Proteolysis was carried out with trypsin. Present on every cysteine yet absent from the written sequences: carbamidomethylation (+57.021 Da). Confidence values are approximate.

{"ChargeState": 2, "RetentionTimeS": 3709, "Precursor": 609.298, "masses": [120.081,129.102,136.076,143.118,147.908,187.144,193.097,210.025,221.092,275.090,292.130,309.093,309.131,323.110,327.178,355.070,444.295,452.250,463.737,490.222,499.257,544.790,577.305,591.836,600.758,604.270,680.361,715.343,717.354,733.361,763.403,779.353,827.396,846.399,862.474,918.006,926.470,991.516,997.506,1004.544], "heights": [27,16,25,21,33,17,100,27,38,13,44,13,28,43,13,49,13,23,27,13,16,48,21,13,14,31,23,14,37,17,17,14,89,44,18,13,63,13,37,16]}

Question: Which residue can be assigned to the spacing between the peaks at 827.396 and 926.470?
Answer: The gap is 99.074, which matches valine (V), residue mass 99.068.

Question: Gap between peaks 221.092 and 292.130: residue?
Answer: Between the peaks lies a gap of 71.038, matching alanine (A), for which the residue mass is 71.037.

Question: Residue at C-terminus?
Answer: K = lysine.

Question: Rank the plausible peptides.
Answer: GYAVM[Oxidation]DLSFAK
Confidence: confident, 99%

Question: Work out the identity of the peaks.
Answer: 452.250 y4; 680.361 y6; 827.396 y7; 926.470 y8; 463.737 y8^2; 997.506 y9; 499.257 y9^2; 221.092 b2; 292.130 b3; 129.102 y1-H2O; 763.403 y7-CH4SO; 862.474 y8-CH4SO; 193.097 a2; 120.081 imm. F; 136.076 imm. Y
Likely interfering peptide: LM[Oxidation]GASTVGFVEINDNNK, charge 3, m/z 608.97; its peaks: 490.222 y4; 604.270 y5; 717.354 y6; 846.399 y7